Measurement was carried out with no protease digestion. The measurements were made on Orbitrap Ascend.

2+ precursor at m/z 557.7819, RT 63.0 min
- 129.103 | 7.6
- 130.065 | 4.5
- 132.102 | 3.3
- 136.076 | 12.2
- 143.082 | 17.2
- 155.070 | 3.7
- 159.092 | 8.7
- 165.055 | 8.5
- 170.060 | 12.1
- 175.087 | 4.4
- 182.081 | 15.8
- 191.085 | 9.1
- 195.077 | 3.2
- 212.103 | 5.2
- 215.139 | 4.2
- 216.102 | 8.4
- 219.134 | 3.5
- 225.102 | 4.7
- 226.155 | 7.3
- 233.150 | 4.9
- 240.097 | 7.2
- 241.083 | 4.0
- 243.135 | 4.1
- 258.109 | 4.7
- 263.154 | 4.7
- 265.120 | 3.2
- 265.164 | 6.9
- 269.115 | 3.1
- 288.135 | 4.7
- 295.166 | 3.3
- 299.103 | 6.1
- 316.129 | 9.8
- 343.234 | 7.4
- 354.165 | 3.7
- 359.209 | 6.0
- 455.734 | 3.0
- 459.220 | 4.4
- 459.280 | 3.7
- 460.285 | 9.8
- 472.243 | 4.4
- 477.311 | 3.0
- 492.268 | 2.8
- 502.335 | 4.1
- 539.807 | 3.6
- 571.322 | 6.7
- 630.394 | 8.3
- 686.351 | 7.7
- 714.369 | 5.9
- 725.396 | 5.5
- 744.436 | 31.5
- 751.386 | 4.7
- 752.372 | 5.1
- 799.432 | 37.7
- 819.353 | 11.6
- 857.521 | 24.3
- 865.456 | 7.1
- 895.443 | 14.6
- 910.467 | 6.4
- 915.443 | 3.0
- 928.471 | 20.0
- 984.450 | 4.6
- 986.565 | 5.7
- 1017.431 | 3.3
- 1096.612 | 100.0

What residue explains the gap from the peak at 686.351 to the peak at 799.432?
For a gap of 113.081, the match is leucine or isoleucine (L/I), with residue mass 113.084.

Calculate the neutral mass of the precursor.
The expression (m/z − 1.00728) × 2 evaluates to 1113.549 Da.

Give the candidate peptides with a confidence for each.
#1 WEIDNNPKV (0.98)

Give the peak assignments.
799.43 y7, 928.47 y8, 316.13 b2, 159.09 Imm-W, 686.35 y6, 343.23 y3, 571.32 y5, 910.47 y8-H2O, 288.14 a2, 455.73 y8-H2O++

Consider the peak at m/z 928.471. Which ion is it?
m/z 928.471: y8, the last 8 residues (EIDNNPKV), charge 1+.